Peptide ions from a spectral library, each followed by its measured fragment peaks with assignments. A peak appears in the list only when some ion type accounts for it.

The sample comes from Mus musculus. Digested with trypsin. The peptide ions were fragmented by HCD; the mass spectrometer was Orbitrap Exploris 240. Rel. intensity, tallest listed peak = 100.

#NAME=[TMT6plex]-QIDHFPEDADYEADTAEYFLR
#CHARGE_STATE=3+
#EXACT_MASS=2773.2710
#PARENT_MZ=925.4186
质荷比 | 相对强度 (%) | 归属
110.070 | 50 | immonium H
120.079 | 46 | immonium F
136.074 | 24 | immonium Y
175.116 | 13 | y1
187.068 | 7 | internal-DA
199.104 | 9 | internal-PE-CO
227.063 | 6 | internal-ED-H2O
227.099 | 16 | internal-PE
230.166 | 45 | intact tag
245.073 | 7 | internal-ED
342.124 | 24 | internal-PED
358.223 | 18 | b1
362.198 | 37 | b4 2+
413.159 | 6 | internal-PEDA
471.304 | 8 | b2
528.185 | 15 | internal-PEDAD
586.330 | 100 | b3
598.325 | 9 | y4
606.289 | 7 | b8 2+
695.391 | 23 | a4
699.319 | 5 | b10 2+
699.820 | 6 | b10 2+ 13C
705.374 | 5 | b4-H2O
723.387 | 57 | b4
798.399 | 8 | y6
842.459 | 16 | a5
870.452 | 23 | b5
899.446 | 32 | y7
1014.473 | 14 | y8
1085.508 | 18 | y9
1214.544 | 20 | y10
1377.610 | 13 | y11
1563.674 | 6 | y13
END
Reliability: 99%

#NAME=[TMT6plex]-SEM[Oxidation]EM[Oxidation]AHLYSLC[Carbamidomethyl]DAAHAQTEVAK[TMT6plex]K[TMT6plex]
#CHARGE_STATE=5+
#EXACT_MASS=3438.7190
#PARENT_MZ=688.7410
质荷比 | 相对强度 (%) | 归属
110.070 | 100 | immonium H
230.167 | 15 | intact tag
376.270 | 9 | y1
402.784 | 14 | y3 2+
622.382 | 14 | y7-H2O 2+
622.876 | 9 | y7-NH3 2+
629.668 | 7 | y13 3+
631.389 | 27 | y7 2+
658.315 | 12 | b4-CH4SO
666.905 | 61 | y8 2+
696.372 | 12 | y15 3+
711.803 | 9 | b10-H2O 2+
722.307 | 12 | b4
735.434 | 18 | y9 2+
770.950 | 13 | y10 2+
806.472 | 8 | y11 2+
876.383 | 16 | b6-CH4SO
940.385 | 10 | b6
1125.586 | 8 | y16 2+
1133.707 | 9 | y6
END
Reliability: 99%